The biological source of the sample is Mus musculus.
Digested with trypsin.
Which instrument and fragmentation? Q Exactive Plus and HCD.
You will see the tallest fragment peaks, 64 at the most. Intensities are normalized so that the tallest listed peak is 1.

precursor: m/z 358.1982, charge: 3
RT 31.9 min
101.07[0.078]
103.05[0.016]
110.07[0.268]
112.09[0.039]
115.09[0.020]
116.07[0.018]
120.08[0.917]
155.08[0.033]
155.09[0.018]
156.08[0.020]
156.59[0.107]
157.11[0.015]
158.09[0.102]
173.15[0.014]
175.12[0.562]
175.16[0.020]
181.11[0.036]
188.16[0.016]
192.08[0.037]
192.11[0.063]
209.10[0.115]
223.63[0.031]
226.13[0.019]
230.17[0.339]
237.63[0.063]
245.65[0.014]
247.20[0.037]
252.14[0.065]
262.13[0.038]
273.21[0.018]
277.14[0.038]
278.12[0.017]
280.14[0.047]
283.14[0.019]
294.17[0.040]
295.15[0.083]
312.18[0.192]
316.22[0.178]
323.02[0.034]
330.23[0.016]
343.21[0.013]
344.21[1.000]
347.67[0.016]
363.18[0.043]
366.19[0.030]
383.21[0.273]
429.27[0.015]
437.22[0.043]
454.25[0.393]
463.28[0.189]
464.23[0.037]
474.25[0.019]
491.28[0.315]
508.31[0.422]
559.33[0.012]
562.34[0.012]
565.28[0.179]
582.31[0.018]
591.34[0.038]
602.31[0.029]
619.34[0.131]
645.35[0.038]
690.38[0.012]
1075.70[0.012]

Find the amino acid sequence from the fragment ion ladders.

The precursor, m/z 358.1982 with charge state 3+, has neutral mass 1071.573 Da.

From the C-terminus, the y series, with water plus one proton (19.018) as its origin:
y1 175.12: +156.10 = R
y2 312.18: +137.06 = H
y3 383.21: +71.03 = A
y4 454.25: +71.04 = A
y5 582.31: +128.06 = Q
What is left from the last y ion to MH+: 490.27 = a gap consistent with F + N, after taking off the terminal +229.16

b series (read from the N-terminus; start 1.007, a proton):
b1 344.21: +343.20 = N with the terminal +229.16
b2 491.28: +147.07 = F
b3 619.34: +128.06 = Q
b4 690.38: +71.04 = A
From the end of the b ladder to the whole peptide (MH+, less water): 364.19 = an unresolved gap

The peptide in the match is (+229.16)-NFQAAHR, at 1071.578 Da by calculation.

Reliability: very strong
What each peak is:
- b1, 344.21
- Imm-F, 120.08
- y1, 175.12
- y4, 454.25
- tag ion, 230.17
- b2, 491.28
- y3, 383.21
- Imm-H, 110.07
- y2, 312.18
- a2, 463.28
- y5-NH3, 565.28
- a1, 316.22
- b3, 619.34
- internal AH, 209.10
- y2²⁺, 156.59
- y1-NH3, 158.09
- y2-NH3, 295.15
- Imm-Q, 101.07
- y3²⁺, 192.11
- internal AAH, 280.14
- y4-NH3, 437.22
- y2-H2O, 294.17
- Imm-R-NH3, 112.09
- a3, 591.34
- internal AH-CO, 181.11
- y3-NH3, 366.19
- b3-NH3, 602.31
- y5-NH3²⁺, 283.14
- b2-NH3, 474.25
- y5, 582.31
- y1-H2O, 157.11
- b4, 690.38